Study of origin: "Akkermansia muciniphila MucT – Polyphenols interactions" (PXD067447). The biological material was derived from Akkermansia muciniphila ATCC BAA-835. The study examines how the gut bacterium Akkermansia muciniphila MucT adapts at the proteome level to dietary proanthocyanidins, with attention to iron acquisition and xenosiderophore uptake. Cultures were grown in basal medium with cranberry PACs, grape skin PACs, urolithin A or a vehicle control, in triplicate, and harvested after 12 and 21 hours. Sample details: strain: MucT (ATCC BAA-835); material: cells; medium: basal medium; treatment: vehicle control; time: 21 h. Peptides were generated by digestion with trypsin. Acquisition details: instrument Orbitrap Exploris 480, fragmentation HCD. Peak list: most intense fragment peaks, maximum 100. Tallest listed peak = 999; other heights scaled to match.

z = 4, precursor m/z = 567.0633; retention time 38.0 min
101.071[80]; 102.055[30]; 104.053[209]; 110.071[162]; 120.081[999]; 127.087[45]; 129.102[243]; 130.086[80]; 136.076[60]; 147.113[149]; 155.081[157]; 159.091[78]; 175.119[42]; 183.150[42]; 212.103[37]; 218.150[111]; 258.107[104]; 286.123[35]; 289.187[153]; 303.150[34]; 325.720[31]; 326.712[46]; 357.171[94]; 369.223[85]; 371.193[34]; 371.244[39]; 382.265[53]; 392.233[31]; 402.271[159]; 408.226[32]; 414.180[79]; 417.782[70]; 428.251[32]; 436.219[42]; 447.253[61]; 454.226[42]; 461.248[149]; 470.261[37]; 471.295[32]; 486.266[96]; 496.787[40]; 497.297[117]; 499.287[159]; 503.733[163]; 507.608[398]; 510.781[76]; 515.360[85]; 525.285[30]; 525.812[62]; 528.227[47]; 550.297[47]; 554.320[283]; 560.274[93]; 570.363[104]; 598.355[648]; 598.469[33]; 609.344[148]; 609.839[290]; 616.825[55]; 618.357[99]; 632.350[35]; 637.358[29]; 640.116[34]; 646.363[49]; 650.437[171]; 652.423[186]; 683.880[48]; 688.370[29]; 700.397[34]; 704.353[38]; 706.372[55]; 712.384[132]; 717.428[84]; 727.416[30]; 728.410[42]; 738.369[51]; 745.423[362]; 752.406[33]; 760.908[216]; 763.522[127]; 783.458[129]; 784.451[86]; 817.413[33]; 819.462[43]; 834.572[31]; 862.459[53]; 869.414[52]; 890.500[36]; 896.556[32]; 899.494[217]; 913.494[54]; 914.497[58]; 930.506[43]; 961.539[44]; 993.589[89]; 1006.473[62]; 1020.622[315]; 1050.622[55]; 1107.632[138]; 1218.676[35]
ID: KLDAAVFPGMQGGPLMHIIAAK (prob. 99%)
Modified residues: none
Molecular formula: C103H169N27O26S2
Theoretical neutral mass: 2264.2174 Da
Explained intensity: 68%
Bond coverage: 18 of 21
Species: Akkermansia muciniphila
Peak annotations:
- imm. Q, 101.071
- imm. M, 104.053
- imm. H, 110.071
- imm. F, 120.081
- int(PG-28), 127.087
- y1-18, 129.102
- y1-17, 130.086
- y1, 147.113
- int(PG), 155.081
- int(GGP), 212.103
- y2, 218.150
- int(DAA), 258.107
- int(PGM), 286.123
- y3, 289.187
- y6^2+, 326.712
- int(LDAA), 371.193
- y7^2+, 392.233
- y4, 402.271
- int(PGMQ), 414.180
- b4, 428.251
- a5, 471.295
- y9^2+, 497.297
- b5, 499.287
- y15^3+, 507.608
- y5, 515.360
- y10^2+, 525.812
- int(PGMQGG), 528.227
- y11^2+, 554.320
- a6, 570.363
- b6, 598.355
- y12-17^2+, 609.839
- y12^2+, 618.357
- y6, 652.423
- y13^2+, 683.880
- y14^2+, 712.384
- a7, 717.428
- b7-18, 727.416
- b7-17, 728.410
- b7, 745.423
- y15-17^2+, 752.406
- y15^2+, 760.908
- y7, 783.458
- y8, 896.556
- b9, 899.494
- y9, 993.589
- y10, 1050.622
- y11, 1107.632
- y12-17, 1218.676